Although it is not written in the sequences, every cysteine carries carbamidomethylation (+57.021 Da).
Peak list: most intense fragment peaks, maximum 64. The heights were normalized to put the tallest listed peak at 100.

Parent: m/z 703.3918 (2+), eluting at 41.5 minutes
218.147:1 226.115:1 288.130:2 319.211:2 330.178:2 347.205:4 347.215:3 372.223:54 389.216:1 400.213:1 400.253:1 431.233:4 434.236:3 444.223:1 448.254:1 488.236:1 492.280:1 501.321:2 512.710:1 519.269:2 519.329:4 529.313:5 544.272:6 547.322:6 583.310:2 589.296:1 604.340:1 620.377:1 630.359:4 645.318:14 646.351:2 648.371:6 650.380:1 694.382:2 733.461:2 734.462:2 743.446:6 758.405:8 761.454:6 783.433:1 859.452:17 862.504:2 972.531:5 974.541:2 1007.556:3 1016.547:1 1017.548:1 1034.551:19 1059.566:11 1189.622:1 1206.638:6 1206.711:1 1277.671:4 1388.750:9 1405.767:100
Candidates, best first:
#1 KAFSLTITGDPGAK [0.99]
Modified residues: none | Formula: C63H104N16O20 | Calculated monoisotopic mass: 1404.7613 Da | Precursor mass error: +5.5 ppm | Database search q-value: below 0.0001
Interpreted peaks: {"y2": 218.147, "a3": 319.211, "b3-NH3": 330.178, "b3": 347.205, "y4": 372.223, "b4": 434.236, "a5": 519.329, "b5-H2O": 529.313, "y6": 544.272, "b5": 547.322, "a6": 620.377, "b6-H2O": 630.359, "y7": 645.318, "b6": 648.371, "precursor-H2O(2+)": 694.382, "a7": 733.461, "b7-H2O": 743.446, "y8": 758.405, "b7": 761.454, "y9": 859.452, "b8": 862.504, "y10": 972.531, "b10-H2O": 1016.547, "b10-H2O M+1": 1017.548, "b10": 1034.551, "y11": 1059.566, "y12-NH3": 1189.622, "y12": 1206.638, "y13": 1277.671, "precursor": 1405.767}

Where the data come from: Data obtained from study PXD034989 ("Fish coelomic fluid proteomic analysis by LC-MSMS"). Enzyme used for proteolysis: trypsin. Mass spectrometer: timsTOF Pro.